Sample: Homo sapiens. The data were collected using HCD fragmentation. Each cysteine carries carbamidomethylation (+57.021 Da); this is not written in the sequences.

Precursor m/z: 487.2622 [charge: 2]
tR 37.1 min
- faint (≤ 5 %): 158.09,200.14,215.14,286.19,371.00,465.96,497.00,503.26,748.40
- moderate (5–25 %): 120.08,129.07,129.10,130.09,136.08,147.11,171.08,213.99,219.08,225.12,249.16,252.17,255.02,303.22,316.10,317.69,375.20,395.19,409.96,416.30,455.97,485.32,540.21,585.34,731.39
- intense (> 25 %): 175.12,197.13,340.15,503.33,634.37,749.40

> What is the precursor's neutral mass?
The neutral mass is 972.510 Da, from (m/z − 1.00728) × 2.

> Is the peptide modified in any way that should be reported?
Yes, specifically cyclisation to pyroglutamate on the N-terminus.

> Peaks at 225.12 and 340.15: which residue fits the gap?
The distance between the peaks is 115.03, which fits the residue mass of aspartate (D), 115.03.

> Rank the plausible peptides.
(-17.03)-QIDMSLKR
Estimated confidence: 0.99
Not ruled out: none in contention

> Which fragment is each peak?
y1-NH3 at 158.09 | y1 at 175.12 | a2 at 197.13 | internal MS at 219.08 | b2 at 225.12 | y4(2+) at 252.17 | y2-NH3 at 286.19 | y2 at 303.22 | y5(2+) at 317.69 | b3 at 340.15 | y6(2+) at 375.20 | y3 at 416.30 | y4-H2O at 485.32 | y4 at 503.33 | b5-H2O at 540.21 | y5 at 634.37 | y6-H2O at 731.39 | y6 at 749.40

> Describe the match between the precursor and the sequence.
The calculated m/z comes out at 487.2604, for an error of +3.7 ppm.

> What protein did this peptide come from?
Glomulin (GLMN, Q92990), residues 427 to 434.